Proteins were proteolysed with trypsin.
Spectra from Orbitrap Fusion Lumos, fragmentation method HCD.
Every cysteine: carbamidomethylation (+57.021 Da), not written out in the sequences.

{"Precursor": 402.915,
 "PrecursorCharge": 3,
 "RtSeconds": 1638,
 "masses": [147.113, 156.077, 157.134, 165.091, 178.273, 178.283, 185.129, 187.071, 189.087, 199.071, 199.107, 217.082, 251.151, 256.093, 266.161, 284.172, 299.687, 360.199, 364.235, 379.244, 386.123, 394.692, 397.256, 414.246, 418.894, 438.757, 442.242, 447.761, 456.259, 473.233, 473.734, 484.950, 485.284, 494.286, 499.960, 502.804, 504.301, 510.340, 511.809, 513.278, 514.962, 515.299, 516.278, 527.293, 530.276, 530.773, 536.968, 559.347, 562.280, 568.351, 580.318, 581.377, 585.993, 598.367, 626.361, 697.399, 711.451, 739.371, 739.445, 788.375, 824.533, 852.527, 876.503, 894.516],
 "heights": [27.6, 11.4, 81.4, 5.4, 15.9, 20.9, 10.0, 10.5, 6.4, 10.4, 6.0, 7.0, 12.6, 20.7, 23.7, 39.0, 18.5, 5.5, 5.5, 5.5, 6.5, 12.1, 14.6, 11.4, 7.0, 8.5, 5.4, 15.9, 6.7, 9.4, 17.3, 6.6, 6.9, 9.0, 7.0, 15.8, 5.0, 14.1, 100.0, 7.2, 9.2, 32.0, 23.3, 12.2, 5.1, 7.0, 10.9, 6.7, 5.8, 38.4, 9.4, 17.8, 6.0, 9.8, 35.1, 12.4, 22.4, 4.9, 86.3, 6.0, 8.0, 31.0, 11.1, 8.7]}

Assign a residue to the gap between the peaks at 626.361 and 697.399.
Observed difference: 71.038. Matching residue: alanine (A). Residue mass: 71.037.

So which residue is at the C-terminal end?
Lysine, i.e. K.

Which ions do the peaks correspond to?
- 147.113: y1
- 157.134: a2
- 185.129: b2
- 251.151: int. LH
- 266.161: y2-H2O
- 284.172: y2
- 364.235: int. LLH
- 379.244: y3-H2O
- 397.256: y3
- 442.242: int. GREV
- 456.259: int. LGRE
- 502.804: y9-H2O²⁺
- 510.340: y4
- 511.809: y9²⁺
- 527.293: b5
- 559.347: y10-H2O²⁺
- 568.351: y10²⁺
- 581.377: y5
- 598.367: a6
- 626.361: b6
- 697.399: b7

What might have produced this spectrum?
ALGREVALLHK
Reliability: 99%